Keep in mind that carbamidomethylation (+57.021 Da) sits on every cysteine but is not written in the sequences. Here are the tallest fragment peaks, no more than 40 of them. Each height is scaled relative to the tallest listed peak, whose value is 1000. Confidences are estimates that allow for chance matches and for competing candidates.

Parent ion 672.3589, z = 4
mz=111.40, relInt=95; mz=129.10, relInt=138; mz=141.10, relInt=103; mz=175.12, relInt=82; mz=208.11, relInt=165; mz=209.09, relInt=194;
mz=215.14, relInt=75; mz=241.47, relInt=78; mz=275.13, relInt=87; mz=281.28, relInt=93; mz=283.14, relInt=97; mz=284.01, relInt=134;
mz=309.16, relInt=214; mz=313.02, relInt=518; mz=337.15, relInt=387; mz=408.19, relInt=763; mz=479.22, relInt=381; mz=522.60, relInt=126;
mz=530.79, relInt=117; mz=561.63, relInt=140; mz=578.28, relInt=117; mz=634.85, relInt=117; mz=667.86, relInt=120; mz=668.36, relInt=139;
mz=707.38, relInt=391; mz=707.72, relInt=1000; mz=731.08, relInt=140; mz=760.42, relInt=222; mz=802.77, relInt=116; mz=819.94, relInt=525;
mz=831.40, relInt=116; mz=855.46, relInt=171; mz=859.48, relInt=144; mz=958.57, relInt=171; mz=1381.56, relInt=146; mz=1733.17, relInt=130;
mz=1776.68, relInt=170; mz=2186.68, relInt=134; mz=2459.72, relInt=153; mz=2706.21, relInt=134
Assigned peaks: {"y1 +R": 175.12, "y6": 760.42, "y8 +VV": 958.57, "y15²⁺": 819.94, "y16²⁺ +A": 855.46, "y21³⁺": 707.38, "y22³⁺ +A": 731.08, "b3 +QPG": 283.14, "b2-H2O": 208.11, "b2-NH3": 209.09, "b4-NH3": 337.15, "b5-NH3": 408.19, "b6-NH3": 479.22, "b11-H2O": 831.40, "p-H2O⁴⁺": 667.86}
Top candidate: QPGAAAAPAGGKAPGQHGGFVVTVKQER (probable)
Elemental formula: C117H188N38O35; Theoretical neutral mass: 2685.4099 Da; Explained intensity: 47%; From protein: SWI/SNF-related matrix-associated actin-dependent regulator of chromatin subfamily E member 1-related (HMG20B, Q9P0W2); Species: Homo sapiens; Observed mass: 2685.406 Da; Residues the ladder does not order: Q1-G3, P8-K12, P14-F20, T23-E27

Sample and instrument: Taxon: Homo sapiens. For digestion, trypsin was used. For these spectra the fragmentation method was HCD.